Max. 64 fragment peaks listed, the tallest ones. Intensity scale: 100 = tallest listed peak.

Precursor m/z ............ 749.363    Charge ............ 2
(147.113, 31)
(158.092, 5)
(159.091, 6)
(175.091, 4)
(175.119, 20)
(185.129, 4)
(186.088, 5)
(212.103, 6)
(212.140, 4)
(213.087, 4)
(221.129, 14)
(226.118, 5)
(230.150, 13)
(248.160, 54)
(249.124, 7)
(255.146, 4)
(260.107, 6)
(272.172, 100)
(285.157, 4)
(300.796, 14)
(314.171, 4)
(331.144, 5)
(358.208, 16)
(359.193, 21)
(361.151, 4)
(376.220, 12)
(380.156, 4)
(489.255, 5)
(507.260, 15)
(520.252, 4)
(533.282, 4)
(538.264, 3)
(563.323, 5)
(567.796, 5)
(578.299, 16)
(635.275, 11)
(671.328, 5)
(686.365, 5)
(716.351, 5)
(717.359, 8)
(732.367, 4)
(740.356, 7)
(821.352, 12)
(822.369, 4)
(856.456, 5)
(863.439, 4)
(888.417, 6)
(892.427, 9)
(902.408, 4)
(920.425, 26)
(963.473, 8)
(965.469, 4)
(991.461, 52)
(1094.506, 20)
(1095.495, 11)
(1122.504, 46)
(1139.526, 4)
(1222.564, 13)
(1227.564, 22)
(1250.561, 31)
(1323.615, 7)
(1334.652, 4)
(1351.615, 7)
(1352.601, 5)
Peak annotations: 147.11 [y1], 248.16 [y2], 376.22 [y3], 507.26 [y4], 578.30 [y5], 863.44 [y7], 567.80 [y9(2+)], 249.12 [b2], 520.25 [b4], 635.28 [b5], 821.35 [b6], 920.43 [b7], 991.46 [b8], 1122.50 [b9], 1250.56 [b10], 1351.62 [b11], 230.15 [y2-H2O], 358.21 [y3-H2O], 359.19 [y3-NH3], 489.26 [y4-H2O], 902.41 [b7-H2O], 221.13 [a2], 892.43 [a7], 963.47 [a8], 1094.51 [a9], 1222.56 [a10], 1323.62 [a11], 740.36 [parent-H2O(2+)], 260.11 [MQ internal], 331.14 [AMQ internal], 361.15 [MQT internal], 159.09 [imm. W]
Assignment: TFDRDWVAMQTK [0.99]
Chemical formula: C66H100N18O20S
Calculated mass: 1496.7082 Da
Observed mass: 1496.711 Da
Order not shown by the fragments: T1-F2

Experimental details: This one is from Rattus norvegicus. Experimental condition: strain: Sprague-Dawley; material: liver; treatment: disulfiram; dose: 100 mg/kg body weight; medium: standard diet; time: 12 weeks. enzyme=trypsin. Precursors were fragmented using HCD; instrument: Q Exactive.